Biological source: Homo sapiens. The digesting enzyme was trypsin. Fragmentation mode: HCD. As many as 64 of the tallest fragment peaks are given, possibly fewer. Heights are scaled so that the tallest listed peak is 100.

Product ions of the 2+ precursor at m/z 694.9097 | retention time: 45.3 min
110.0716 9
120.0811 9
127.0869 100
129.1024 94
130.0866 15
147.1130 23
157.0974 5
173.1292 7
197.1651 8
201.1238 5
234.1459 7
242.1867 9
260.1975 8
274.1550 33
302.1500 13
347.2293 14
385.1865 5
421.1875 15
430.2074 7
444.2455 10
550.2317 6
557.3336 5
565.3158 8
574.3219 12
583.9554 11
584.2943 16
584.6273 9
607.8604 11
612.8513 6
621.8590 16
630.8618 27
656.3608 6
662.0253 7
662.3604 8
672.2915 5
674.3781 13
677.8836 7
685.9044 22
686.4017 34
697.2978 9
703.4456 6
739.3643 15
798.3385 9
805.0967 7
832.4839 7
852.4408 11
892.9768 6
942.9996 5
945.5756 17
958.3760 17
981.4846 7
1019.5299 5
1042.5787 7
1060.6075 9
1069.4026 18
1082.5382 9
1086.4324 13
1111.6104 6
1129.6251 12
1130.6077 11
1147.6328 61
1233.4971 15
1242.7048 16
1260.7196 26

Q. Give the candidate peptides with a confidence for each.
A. KLSDLERVTSLK
Estimated probability: 0.99
Alternative assignments: nothing close

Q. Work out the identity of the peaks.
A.
ion	m/z
y1-H2O	129.10
y1-NH3	130.09
y1	147.11
LS-CO internal	173.13
LS internal	201.12
b2	242.19
y2	260.20
y3	347.23
b4	444.25
b5	557.33
b10++	565.32
y10++	574.32
b11-H2O++	612.85
b11++	621.86
y11++	630.86
precursor-H2O++	685.90
precursor-NH3++	686.40
y6	703.45
y7	832.48
y8	945.58
y9	1060.61
b10-H2O	1111.61
b10	1129.63
y10-NH3	1130.61
y10	1147.63
b11	1242.70
y11	1260.72

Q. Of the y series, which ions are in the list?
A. y1, y2, y3, y6, y7, y8, y9, y10 and y11.